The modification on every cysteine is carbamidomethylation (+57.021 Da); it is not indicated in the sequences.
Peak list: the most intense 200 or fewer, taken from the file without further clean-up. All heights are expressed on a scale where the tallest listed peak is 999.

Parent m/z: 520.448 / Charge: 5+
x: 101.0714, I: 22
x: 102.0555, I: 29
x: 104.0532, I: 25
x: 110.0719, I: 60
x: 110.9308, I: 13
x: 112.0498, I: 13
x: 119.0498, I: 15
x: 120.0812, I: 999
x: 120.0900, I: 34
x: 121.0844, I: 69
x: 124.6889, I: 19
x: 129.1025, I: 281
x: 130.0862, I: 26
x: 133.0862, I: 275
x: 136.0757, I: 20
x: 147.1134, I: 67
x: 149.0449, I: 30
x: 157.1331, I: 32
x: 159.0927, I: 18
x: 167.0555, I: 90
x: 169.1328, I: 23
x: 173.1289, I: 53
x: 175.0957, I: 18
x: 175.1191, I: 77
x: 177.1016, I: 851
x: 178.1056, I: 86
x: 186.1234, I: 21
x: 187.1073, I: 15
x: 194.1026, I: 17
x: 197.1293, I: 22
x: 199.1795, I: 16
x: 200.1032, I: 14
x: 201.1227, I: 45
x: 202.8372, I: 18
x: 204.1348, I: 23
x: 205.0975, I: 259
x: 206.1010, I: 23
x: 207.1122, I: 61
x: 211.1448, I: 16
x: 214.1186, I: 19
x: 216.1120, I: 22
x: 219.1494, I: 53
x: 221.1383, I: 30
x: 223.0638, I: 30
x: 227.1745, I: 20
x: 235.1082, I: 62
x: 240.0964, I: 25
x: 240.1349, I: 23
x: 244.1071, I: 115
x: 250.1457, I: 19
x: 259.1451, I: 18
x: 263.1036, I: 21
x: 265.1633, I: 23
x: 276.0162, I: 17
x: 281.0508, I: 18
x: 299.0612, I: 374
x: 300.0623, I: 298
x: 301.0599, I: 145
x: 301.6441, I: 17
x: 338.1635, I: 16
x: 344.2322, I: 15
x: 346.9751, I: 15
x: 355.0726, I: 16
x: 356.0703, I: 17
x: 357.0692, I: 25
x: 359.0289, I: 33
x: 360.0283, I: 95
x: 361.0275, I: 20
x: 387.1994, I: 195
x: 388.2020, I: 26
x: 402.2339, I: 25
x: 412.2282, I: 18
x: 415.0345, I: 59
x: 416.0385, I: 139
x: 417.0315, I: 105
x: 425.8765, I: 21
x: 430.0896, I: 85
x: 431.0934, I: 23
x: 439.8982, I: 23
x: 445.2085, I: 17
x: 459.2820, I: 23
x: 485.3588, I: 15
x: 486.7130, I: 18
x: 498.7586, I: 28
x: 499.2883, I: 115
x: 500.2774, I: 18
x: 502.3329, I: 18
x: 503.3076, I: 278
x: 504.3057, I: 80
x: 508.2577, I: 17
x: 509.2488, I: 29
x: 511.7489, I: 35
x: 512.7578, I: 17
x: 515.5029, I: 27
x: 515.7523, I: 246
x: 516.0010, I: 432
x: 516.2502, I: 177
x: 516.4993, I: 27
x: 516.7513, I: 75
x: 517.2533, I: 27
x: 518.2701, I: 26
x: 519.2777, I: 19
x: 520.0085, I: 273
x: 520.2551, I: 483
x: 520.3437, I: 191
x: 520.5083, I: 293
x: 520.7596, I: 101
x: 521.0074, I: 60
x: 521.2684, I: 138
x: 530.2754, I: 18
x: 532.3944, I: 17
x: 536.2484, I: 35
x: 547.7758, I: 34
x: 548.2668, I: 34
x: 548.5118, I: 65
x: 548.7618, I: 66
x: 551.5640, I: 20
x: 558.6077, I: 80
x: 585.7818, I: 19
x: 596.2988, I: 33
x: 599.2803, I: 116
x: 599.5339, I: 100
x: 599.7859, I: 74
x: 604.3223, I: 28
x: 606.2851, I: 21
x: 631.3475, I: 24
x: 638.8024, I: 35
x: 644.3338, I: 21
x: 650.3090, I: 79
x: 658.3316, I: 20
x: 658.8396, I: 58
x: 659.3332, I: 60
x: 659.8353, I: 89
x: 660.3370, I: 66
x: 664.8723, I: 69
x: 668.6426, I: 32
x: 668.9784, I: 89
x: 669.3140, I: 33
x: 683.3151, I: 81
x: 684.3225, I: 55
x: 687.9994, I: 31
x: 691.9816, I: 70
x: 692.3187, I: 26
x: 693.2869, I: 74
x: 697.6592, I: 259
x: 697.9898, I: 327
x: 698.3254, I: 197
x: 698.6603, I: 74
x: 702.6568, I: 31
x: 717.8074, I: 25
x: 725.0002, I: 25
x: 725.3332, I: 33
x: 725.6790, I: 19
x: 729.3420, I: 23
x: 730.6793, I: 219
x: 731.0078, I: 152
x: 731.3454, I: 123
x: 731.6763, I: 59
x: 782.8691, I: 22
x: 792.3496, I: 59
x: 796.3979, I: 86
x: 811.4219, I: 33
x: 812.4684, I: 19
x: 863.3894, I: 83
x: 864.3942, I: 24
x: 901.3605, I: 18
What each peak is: 120.0812 is immonium F, 177.1016 is a2+, 520.2551 is int SFER, 697.9898 is y18+++ 13C, 129.1025 is y1-H2O+, 205.0975 is b2+, 697.6592 is y18+++, 730.6793 is y19+++, 698.3254 is y18+++ 13C2, 731.0078 is y19+++ 13C, 731.3454 is y19+++ 13C2, 244.1071 is b3-H2O+, 178.1056 is a2+ 13C, 863.3894 is y8+, 650.3090 is parent++++, 698.6603 is y18+++ 13C3, 693.2869 is y6+, 121.0844 is immonium F 13C, 147.1134 is y1+, 110.0719 is immonium H, 731.6763 is y19+++ 13C3, 792.3496 is y7+, 638.8024 is b11-NH3++, 668.6426 is y17+++, 102.0555 is immonium E, 130.0862 is y1-NH3+, 104.0532 is immonium M, 864.3942 is y8+ 13C, 206.1010 is b2+ 13C, 204.1348 is y2+, 101.0714 is immonium Q, 186.1234 is y2-H2O+, 508.2577 is b5+, 187.1073 is y2-NH3+
Plausible peptides:
1) GFGFVSFERHEDAQKAVDEMNGK: high, 90%
Mods: none; Formula: C113H168N32O37S; Monoisotopic mass: 2597.1969 Da; Matched intensity: 40%

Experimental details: The sample originates from Homo sapiens. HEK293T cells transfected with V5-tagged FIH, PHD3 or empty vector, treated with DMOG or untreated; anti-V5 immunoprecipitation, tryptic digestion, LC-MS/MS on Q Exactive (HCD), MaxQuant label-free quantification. Sample conditions: strain: HEK293T; medium: DMEM with 10% fetal calf serum and 2 mM glutamine; method: Q Exactive, HCD, label-free. Enzymatic digestion was performed using trypsin. Fragmentation type: HCD.